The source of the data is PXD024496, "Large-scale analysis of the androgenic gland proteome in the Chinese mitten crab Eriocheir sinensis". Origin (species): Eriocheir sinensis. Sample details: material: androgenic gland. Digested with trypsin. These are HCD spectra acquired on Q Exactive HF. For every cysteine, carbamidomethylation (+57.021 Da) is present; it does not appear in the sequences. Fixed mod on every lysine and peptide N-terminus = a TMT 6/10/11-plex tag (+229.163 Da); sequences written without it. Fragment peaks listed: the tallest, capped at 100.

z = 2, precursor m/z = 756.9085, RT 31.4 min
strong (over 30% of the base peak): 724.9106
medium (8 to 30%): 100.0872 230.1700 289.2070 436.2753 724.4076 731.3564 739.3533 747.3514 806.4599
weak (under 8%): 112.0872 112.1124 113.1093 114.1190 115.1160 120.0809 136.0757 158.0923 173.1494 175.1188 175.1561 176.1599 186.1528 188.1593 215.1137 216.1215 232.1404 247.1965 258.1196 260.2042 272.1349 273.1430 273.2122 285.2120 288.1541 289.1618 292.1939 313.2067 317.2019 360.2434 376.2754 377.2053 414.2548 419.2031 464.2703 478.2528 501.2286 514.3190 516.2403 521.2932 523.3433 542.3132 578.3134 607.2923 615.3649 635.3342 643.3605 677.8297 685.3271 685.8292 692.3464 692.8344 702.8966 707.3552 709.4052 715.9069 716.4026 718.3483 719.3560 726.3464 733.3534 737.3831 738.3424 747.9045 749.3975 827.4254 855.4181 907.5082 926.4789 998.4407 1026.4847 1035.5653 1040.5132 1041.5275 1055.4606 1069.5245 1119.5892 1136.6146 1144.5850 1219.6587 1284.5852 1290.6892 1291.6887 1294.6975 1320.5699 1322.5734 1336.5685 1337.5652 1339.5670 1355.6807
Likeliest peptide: M[+15.9949]TQTPGEFK (confidence 0.90)
PTMs: oxidation on M1; Monoisotopic mass: 1511.8060 Da; Intensity explained: 41%; Protein: Hemocyanin subunit 1 (A0A8K1X2Y2); Position in protein: 160-168; Measured neutral mass: 1511.802 Da; Order not fixed by the main ion series: G6-E7
Labelled peaks: 724.9106 prec-CH4SO 2+ | 230.1700 whole tag | 806.4599 y(5) | 643.3605 b(4)-CH4SO | 523.3433 y(2) | 376.2754 y(1) | 542.3132 b(3)-CH4SO | 907.5082 y(6) | 120.0809 immonium F | 377.2053 b(1) | 1136.6146 y(8) | 1035.5653 y(7) | 926.4789 b(7)-CH4SO | 707.3552 b(4) | 414.2548 b(2)-CH4SO | 747.9045 prec-H2O 2+ | 709.4052 y(4) | 1119.5892 y(8)-NH3 | 478.2528 b(2) | 578.3134 a(3)